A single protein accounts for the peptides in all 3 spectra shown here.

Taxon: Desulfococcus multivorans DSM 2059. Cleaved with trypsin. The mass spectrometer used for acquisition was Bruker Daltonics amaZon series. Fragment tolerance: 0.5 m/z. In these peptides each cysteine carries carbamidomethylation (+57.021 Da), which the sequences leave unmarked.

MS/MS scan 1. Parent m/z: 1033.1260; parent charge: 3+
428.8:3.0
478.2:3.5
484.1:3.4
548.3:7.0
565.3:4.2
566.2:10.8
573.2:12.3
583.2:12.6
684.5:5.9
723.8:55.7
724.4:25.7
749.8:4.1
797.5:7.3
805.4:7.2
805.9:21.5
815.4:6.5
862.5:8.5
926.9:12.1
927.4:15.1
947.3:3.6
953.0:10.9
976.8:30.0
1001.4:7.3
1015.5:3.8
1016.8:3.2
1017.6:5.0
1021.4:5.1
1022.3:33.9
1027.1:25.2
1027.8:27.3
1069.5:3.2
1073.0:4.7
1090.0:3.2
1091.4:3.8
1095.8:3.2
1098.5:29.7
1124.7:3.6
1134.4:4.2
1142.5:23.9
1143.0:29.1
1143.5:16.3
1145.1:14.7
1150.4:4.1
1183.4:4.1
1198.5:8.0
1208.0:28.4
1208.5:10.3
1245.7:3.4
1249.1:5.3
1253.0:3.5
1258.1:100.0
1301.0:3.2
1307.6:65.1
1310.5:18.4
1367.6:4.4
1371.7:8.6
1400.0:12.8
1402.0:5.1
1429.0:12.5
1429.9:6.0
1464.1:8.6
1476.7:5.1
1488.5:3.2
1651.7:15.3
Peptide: GLAGGQVTMSDEVENYPGFSHISGADLSMK
Probability: 0.99
Interpreted peaks: 478.2 [y(4)] | 484.1 [b(6)] | 565.3 [b(7)-H2O] | 566.2 [b(7)-NH3] | 573.2 [y(11)^2] | 583.2 [b(7)] | 684.5 [b(8)] | 723.8 [y(14)^2] | 815.4 [b(9)] | 862.5 [y(16)^2] | 927.4 [y(17)^2] | 953.0 [y(27)^3] | 976.8 [b(19)^2 or y(18)^2] | 1027.1 [precursor-H2O^3] | 1098.5 [y(20)^2] | 1142.5 [y(21)^2] | 1198.5 [y(22)-H2O^2] | 1208.0 [y(22)^2] | 1208.5 [b(24)-H2O^2] | 1245.7 [b(13)] | 1249.1 [y(23)-H2O^2] | 1253.0 [b(25)^2] | 1258.1 [y(23)^2] | 1307.6 [y(24)^2] | 1310.5 [b(26)^2] | 1371.7 [y(25)^2] | 1400.0 [y(26)^2] | 1429.0 [y(27)^2] | 1464.1 [y(28)^2] | 1488.5 [b(15)] | 1651.7 [b(16)]

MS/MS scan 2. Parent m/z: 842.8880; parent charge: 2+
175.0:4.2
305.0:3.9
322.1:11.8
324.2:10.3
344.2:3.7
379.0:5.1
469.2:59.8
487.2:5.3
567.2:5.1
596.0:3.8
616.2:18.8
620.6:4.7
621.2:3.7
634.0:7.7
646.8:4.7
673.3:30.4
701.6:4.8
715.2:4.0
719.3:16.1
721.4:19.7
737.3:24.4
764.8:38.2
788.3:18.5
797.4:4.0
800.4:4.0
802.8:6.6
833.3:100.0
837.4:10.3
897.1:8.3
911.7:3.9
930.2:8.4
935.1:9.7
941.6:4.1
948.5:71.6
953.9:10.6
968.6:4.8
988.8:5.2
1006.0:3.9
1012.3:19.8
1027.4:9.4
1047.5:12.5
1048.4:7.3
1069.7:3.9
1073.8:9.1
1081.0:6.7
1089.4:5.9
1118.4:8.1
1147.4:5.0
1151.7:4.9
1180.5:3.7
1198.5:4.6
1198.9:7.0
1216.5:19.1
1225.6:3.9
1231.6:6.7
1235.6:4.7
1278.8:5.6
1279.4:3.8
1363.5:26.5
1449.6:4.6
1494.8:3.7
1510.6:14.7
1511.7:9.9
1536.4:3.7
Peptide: GVSYCAVCDGFFFR
Probability: 0.99
Interpreted peaks: 175.0 [y(1)] | 322.1 [y(2)] | 469.2 [y(3)] | 567.2 [b(5)] | 616.2 [y(4)] | 621.2 [b(6)-NH3] | 673.3 [y(5)] | 719.3 [b(7)-H2O] | 721.4 [y(11)^2] | 737.3 [b(7)] | 764.8 [y(12)^2] | 788.3 [y(6)] | 948.5 [y(7)] | 1012.3 [b(9)] | 1047.5 [y(8)] | 1048.4 [y(8) iso1] | 1118.4 [y(9)] | 1198.5 [b(11)-H2O] | 1216.5 [b(11)] | 1363.5 [b(12)] | 1510.6 [b(13)] | 1511.7 [b(13) iso1]

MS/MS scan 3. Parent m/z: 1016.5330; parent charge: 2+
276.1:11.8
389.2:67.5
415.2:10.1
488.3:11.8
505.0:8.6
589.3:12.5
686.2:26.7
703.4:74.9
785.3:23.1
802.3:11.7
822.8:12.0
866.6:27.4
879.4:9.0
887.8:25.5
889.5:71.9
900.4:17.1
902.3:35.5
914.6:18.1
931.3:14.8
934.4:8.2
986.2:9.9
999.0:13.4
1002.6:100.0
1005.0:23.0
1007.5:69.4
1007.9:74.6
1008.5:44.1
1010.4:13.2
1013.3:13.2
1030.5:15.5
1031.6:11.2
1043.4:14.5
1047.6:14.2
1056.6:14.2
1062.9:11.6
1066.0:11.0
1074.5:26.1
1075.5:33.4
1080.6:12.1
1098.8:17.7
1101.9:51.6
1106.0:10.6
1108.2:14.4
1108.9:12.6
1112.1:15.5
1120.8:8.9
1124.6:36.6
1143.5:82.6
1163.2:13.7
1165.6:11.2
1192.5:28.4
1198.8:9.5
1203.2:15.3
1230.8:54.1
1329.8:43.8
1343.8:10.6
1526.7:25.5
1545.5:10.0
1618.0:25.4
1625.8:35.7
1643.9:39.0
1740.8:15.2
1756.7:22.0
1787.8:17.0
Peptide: VEADCNIEVLWNTVLTR
Probability: 0.99
Interpreted peaks: 276.1 [y(2)] | 389.2 [y(3)] | 415.2 [b(4)] | 488.3 [y(4)] | 589.3 [y(5)] | 703.4 [y(6)] | 785.3 [b(7)-NH3] | 802.3 [b(7)] | 889.5 [y(7)] | 902.3 [y(15)^2] | 931.3 [b(8)] | 1002.6 [y(8)] | 1007.9 [precursor-H2O^2] | 1013.3 [b(9)-NH3] | 1030.5 [b(9)] | 1031.6 [b(9) iso1] | 1101.9 [y(9)] | 1143.5 [b(10)] | 1230.8 [y(10)] | 1329.8 [b(11)] | 1343.8 [y(11)] | 1526.7 [b(13)-H2O] | 1618.0 [y(13)] | 1625.8 [b(14)-H2O] | 1643.9 [b(14)] | 1756.7 [b(15)]

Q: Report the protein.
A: Thioredoxin reductase (dsmv_1736, S7V5R9).

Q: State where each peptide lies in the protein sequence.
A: GLAGGQVTMSDEVENYPGFSHISGADLSMK (38-67), GVSYCAVCDGFFFR (132-145), VEADCNIEVLWNTVLTR (191-207).

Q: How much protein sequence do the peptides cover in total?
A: 19% of the protein: 61 of 324 residues.